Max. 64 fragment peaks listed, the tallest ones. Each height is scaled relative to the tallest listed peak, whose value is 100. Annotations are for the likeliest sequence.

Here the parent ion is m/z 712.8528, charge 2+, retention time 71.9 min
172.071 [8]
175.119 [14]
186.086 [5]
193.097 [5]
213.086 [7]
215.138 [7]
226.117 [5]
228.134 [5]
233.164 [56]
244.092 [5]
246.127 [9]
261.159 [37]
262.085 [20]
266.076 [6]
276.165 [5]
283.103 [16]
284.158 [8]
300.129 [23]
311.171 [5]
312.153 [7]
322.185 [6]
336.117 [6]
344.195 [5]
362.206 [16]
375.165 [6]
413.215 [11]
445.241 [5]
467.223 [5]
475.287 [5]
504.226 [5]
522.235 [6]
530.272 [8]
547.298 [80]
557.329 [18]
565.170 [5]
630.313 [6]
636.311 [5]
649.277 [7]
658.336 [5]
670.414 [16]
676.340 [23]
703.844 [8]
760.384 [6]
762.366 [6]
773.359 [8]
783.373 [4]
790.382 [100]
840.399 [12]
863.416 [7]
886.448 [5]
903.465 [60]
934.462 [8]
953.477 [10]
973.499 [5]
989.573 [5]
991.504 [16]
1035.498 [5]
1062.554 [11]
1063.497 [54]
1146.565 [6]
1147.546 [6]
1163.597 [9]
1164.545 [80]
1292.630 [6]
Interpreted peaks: 175.119 (y(1)+) | 322.185 (y(2)+) | 547.298 (y(4)+) | 676.340 (y(5)+) | 790.382 (y(6)+) | 903.465 (y(7)+) | 1063.497 (y(8)+) | 1164.545 (y(9)+) | 261.159 (b(2)+) | 362.206 (b(3)+) | 522.235 (b(4)+) | 530.272 (y(4)-NH3+) | 773.359 (y(6)-NH3+) | 886.448 (y(7)-NH3+) | 630.313 (y(10)-H2O++) | 344.195 (b(3)-H2O+) | 504.226 (b(4)-H2O+) | 233.164 (a(2)+) | 703.844 (prec-H2O++) | 215.138 (internal LT) | 226.117 (internal PQ) | 228.134 (internal IN) | 244.092 (internal NQ(+0.98)) | 262.085 (internal TC(+57.02))
Sequence: FLTC(+57.02)INQ(+0.98)PQFR
P(correct): 98%
Other contenders: n/a
Monoisotopic mass: 1423.6918 Da | Intensity explained: 66% | Taxon: Homo sapiens | Precursor neutral mass: 1423.691 Da | Residues the ladder does not order: F1-L2, P8-Q9

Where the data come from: The biological material was derived from Homo sapiens. The study asks how much of the proteome change seen in cell-cycle-arrested human NB4 myeloid leukemia cells reflects arrest-specific stress rather than normal cell cycle regulation. Cells were arrested in G0/G1 by serum starvation, in S phase by hydroxyurea or in G2 by the CDK1 inhibitor RO-3306, in triplicate. Label-free proteomes were compared with each other and with an earlier elutriation dataset. Spectra were acquired by HCD fragmentation.